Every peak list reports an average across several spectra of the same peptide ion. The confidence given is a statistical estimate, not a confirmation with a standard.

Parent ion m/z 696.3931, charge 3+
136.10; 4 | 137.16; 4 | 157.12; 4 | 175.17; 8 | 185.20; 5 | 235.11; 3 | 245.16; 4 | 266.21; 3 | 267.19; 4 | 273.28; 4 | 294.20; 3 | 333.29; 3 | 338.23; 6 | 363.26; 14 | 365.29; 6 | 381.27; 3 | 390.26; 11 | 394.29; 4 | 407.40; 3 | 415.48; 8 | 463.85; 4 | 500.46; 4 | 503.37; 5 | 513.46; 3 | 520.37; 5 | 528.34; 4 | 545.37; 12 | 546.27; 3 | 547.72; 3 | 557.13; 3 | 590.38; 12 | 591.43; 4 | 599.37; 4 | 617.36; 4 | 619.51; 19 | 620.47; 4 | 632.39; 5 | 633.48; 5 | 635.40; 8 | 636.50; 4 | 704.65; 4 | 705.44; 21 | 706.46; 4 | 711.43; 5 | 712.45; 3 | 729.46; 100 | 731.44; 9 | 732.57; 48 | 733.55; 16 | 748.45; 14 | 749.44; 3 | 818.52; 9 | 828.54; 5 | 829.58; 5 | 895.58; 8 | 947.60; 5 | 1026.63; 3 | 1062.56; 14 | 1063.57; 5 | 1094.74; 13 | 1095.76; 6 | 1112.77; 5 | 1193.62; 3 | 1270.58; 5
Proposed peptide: VALVHVIPPVSFVPSPSGER
P(correct): 99%
Modified residues: none
Explained intensity: 56%
Order taken from the database: V1-H5, P16-E19
Fragment annotation: y1 = 175.17; y5 = 545.37; y5++ = 273.28; y6 = 632.39; y7 = 729.46; y8 = 828.54; y10 = 1062.56; b5 = 520.37; b6 = 619.51; b7 = 732.57; b8 = 829.58; b9++ = 463.85; b10++ = 513.46; b11 = 1112.77; b11++ = 557.13; y5-NH3 = 528.34; y7-H2O = 711.43; b3-H2O = 266.21; b11-H2O = 1094.74; y5 iso1 = 546.27; b6 iso1 = 620.47; b7 iso1 = 733.55; y10 iso1 = 1063.57; b11-H2O iso1 = 1095.76

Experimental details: The sample originates from Zea mays. Ion dissociation was performed by HCD. Fragment m/z values are accurate only to about 0.5.